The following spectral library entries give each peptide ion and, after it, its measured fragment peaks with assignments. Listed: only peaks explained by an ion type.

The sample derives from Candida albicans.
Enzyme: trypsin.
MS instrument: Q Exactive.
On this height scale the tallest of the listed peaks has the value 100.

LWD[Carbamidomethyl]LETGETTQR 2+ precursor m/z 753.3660
159.09 11 immonium W
175.12 5 y_1
258.14 10 int D[Carbamidomethyl]L-CO
272.18 20 a_2
286.14 6 int D[Carbamidomethyl]L
300.17 23 b_2
303.18 2 y_2
331.14 2 int WD[Carbamidomethyl]-CO
359.13 11 int WD[Carbamidomethyl]
387.20 1 y_3-NH3
404.23 3 y_3
472.22 37 b_3
505.27 13 y_4
585.30 2 b_4
634.32 5 y_5
691.34 27 y_6
774.37 2 y_7-H2O
792.38 54 y_7
903.41 9 y_8-H2O
921.43 62 y_8
1034.51 58 y_9
1188.55 3 y_10-H2O
1189.54 7 y_10-NH3
1206.56 100 y_10
Chance of being right: 90%

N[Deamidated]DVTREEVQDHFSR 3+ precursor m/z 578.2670
120.08 12 immonium F
175.12 14 y_1
231.06 9 b_2
262.15 9 y_2
273.64 14 y_4²⁺
409.22 26 y_3
546.28 49 y_4
572.59 13 precursor-NH3³⁺
661.31 36 y_5
702.34 13 y_11²⁺
751.87 25 y_12²⁺
789.37 31 y_6
809.38 10 y_13²⁺
817.37 12 a_7
845.36 55 b_7
944.44 11 b_8
1187.53 15 b_10
1732.78 100 precursor
Chance of being right: 99%